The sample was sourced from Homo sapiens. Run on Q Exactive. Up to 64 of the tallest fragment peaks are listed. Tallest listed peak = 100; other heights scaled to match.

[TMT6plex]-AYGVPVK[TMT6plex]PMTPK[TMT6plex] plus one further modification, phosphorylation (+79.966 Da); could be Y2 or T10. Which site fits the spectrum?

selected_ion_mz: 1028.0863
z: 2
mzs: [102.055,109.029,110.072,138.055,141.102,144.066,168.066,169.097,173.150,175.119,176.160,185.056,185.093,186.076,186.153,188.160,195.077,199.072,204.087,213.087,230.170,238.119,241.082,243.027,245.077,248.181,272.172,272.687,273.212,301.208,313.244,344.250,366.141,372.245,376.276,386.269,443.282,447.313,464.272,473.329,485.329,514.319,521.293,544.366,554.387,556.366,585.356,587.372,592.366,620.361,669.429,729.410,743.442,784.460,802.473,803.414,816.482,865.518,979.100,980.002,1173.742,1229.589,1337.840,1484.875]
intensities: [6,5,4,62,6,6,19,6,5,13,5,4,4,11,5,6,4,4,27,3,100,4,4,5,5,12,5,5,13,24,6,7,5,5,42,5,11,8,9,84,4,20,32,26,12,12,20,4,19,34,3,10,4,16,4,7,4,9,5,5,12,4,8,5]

With the modification at T10, the peptide reads [TMT6plex]-AYGVPVK[TMT6plex]PMT[Phospho]PK[TMT6plex]. b3 at 521.293, b4 at 620.361 and b7 at 1173.742: consistent with T10, not with Y2.

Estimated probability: 0.99
Explained peaks: 230.170: whole tag, 273.212: a1, 301.208: b1, 376.276: y1, 464.272: b2, 473.329: y2, 521.293: b3, 554.387: internal PVK[TMT6plex], 556.366: y3-98, 587.372: b7^2+, 592.366: a4, 620.361: b4, 669.429: y8-98^2+, 784.460: y5-98, 816.482: b6, 979.100: precursor-98^2+, 1173.742: b7, 1337.840: y8-98, 1484.875: b10-98